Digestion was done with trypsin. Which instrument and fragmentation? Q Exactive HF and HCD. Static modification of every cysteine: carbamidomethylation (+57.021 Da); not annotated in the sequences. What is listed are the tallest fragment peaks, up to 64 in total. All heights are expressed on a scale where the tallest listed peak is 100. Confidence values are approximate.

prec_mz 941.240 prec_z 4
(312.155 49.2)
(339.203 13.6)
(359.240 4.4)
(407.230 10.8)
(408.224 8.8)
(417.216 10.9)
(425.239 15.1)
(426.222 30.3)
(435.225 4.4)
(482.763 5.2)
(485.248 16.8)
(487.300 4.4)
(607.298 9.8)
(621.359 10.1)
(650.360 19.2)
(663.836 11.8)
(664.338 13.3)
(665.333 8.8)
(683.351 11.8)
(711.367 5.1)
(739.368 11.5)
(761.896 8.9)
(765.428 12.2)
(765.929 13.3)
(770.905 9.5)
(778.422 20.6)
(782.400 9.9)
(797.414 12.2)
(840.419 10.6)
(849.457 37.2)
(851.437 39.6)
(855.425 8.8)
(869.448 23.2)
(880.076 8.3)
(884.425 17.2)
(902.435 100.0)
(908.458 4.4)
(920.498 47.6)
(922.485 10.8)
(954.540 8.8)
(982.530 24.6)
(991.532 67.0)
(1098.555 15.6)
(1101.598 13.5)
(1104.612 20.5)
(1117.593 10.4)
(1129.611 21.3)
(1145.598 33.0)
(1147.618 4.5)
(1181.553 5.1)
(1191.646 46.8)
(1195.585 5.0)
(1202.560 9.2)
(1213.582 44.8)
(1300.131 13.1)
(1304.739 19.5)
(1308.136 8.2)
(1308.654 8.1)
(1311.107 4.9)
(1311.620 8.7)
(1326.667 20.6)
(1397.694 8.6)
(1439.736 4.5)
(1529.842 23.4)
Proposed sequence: (pyro)-QANPAM(ox)KGPIPVDLLTASGSGLDPQISLAAAQYQLAR [fairly confident]
Modifications: cyclisation to pyroglutamate on the N-terminus and oxidation on M6
Formula: C165H269N45O53S
Calculated monoisotopic mass: 3760.9458 Da
Explained intensity: 37%
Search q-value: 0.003
Order not fixed by the main ion series: Q1-D23, P24-Q25, L35-R37
Fragment annotation:
internal-PVD: 312.16
internal-PQI: 339.20
y3: 359.24
y7(2+): 425.24
y4: 487.30
y5: 650.36
y14(2+): 765.43
y14(2+)+i: 765.93
y6: 778.42
y7: 849.46
y8: 920.50
y9: 991.53
y10: 1104.61
y11: 1191.65
y12: 1304.74
y14: 1529.84